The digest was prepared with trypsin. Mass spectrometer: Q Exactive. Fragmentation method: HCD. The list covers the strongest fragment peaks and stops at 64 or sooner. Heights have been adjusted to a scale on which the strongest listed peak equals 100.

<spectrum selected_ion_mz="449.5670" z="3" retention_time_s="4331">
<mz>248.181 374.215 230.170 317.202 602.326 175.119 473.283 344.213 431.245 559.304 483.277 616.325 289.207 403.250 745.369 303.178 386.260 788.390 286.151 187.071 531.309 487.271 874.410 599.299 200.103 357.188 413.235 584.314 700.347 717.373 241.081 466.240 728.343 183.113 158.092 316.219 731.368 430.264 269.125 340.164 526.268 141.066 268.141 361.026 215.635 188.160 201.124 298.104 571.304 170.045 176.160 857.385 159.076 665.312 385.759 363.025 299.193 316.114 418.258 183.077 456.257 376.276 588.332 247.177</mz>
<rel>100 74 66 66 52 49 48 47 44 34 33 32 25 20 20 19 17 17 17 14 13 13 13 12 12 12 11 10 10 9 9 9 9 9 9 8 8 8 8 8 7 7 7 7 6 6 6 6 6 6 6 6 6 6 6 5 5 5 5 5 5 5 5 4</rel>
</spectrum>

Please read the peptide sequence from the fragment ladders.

Neutral precursor mass: 1345.679 Da, from m/z 449.5670 at charge 3+.

y series | from C-terminus | start H2O + H+ (19.018):
y1 175.119: +156.101 = R
y2 303.178: +128.059 = Q
y3 374.215: +71.037 = A
y4 473.283: +99.068 = V
y5 602.326: +129.043 = E
y6 731.368: +129.042 = E
y7 788.390: +57.022 = G
The gap from the last y ion to the whole peptide (MH+) is 558.30, which corresponds to a gap, left open

We read the b series from the N-terminus, starting from a proton (1.007):
b1 344.213: +343.206 = N with the terminal +229.16
b2 431.245: +87.032 = S
b3 559.304: +128.059 = Q
b4 616.325: +57.021 = G
b5 745.369: +129.044 = E
b6 874.410: +129.041 = E

Match: [+229.1629]-NSQGEEVAQR, calculated mass 1345.679 Da.

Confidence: 0.99
Fragment assignments: 374.22 y3, 230.17 cleaved tag, 602.33 y5, 175.12 y1, 473.28 y4, 344.21 b1, 431.25 b2, 559.30 b3, 616.33 b4, 403.25 a2, 745.37 b5, 303.18 y2, 788.39 y7, 286.15 y2-17, 187.07 int. GE, 531.31 a3, 874.41 b6, 599.30 b4-17, 200.10 int. AQ, 357.19 y3-17, 413.24 b2-18, 584.31 y5-18, 717.37 a5, 728.34 b5-17, 158.09 y1-17, 316.22 a1, 731.37 y6, 298.10 int. GEE-18, 857.39 b6-17, 159.08 int. GE-28, 316.11 int. GEE, 456.26 y4-17, 588.33 a4